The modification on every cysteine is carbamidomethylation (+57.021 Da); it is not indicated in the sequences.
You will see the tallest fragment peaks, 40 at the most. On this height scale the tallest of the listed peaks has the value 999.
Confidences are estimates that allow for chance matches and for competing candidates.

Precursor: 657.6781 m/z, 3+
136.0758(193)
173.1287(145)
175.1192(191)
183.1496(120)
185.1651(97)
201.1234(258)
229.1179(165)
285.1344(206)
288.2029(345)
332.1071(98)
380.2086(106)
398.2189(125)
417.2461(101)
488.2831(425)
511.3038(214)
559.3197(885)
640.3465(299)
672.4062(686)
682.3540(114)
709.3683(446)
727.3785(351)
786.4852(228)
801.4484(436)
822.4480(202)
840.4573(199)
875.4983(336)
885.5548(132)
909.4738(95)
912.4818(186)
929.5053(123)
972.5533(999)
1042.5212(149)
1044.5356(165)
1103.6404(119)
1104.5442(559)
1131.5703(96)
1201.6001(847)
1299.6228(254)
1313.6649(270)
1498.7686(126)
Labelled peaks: 175.1192: y1 +R | 288.2029: y2 +L | 417.2461: y3 +E | 488.2831: y4 +A | 559.3197: y5 +A | 672.4062: y6 +L | 801.4484: y7 +E | 929.5053: y8 +Q | 1044.5356: y9 +D | 1131.5703: y10 +S | 285.1344: b2 +HF | 398.2189: b3 +L | 511.3038: b4 +L | 640.3465: b5 +E | 727.3785: b6 +S | 840.4573: b7 +L | 1042.5212: b9 +SD | 1299.6228: b11 +QE | 912.4818: y8-NH3 | 1313.6649: y12-H2O | 380.2086: b3-H2O | 709.3683: b6-H2O | 822.4480: b7-H2O | 173.1287: internal SL-CO | 201.1234: internal SL
Proposed peptides:
  HFLLESLSDQELAAELR [secure]
Modified residues: none
Calculated mass: 1970.0109 Da
Intensity explained: 62%
Bond coverage: 15 of 16
Protein match: Uncharacterized protein (SMACR_03000, A0A8S8ZX57)
Protein's organism: Sordaria macrospora
Precursor neutral mass: 1970.012 Da

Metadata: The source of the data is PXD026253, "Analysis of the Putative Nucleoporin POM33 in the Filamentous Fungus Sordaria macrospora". The sample was prepared from Sordaria macrospora. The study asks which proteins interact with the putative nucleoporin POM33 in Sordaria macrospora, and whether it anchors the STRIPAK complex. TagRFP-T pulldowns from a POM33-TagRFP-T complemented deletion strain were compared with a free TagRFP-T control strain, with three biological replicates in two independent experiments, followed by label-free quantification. The proteins were cleaved with trypsin. Mass spectrometer: Q Exactive HF. Fragments with a clear isotope pattern were recalculated as singly charged ions.